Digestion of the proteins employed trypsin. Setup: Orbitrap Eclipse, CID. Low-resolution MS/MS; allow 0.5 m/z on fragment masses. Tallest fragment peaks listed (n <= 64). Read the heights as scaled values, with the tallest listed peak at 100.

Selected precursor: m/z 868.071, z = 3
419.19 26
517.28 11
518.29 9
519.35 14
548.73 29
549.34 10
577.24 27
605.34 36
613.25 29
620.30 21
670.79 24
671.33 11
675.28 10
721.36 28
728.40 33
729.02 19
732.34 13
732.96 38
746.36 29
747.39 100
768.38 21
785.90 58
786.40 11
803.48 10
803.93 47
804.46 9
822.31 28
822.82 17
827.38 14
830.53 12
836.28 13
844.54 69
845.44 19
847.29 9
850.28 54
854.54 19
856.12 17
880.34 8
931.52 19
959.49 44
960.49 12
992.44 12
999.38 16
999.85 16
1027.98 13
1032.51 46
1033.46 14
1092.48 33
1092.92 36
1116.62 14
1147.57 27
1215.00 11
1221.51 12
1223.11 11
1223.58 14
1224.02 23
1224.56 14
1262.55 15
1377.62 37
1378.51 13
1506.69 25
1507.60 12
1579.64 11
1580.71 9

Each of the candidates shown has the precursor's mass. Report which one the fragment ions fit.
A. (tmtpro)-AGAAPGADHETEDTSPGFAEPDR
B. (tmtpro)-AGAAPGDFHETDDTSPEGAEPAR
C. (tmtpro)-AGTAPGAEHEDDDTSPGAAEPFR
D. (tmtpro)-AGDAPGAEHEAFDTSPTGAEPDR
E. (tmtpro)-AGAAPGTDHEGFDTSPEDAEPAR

Chosen: C ((tmtpro)-AGTAPGAEHEDDDTSPGAAEPFR).

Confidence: 99%
Identified fragments:
ion	m/z
y7	747.39
y8	844.54
b13^2+	785.90
y10	1032.51
b8	959.49
y13	1377.62
b20^2+	1092.92
b4	605.34
b12^2+	728.40
b9^2+ or y15^3+	548.73
b10^2+	613.25
y15^2+	822.31
y11	1147.57
y3	419.19
y14	1506.69
b11^2+	670.79
y9	931.52
y8 iso1	845.44
y19^2+	999.38
y12	1262.55
y10 iso1	1033.46
y8-17 or b14-18^2+	827.38
y13 iso1	1378.51
b19^2+	1027.98
b14^2+	836.28
y14 iso1	1507.60
b18^2+	992.44
b7	830.53
b8 iso1	960.49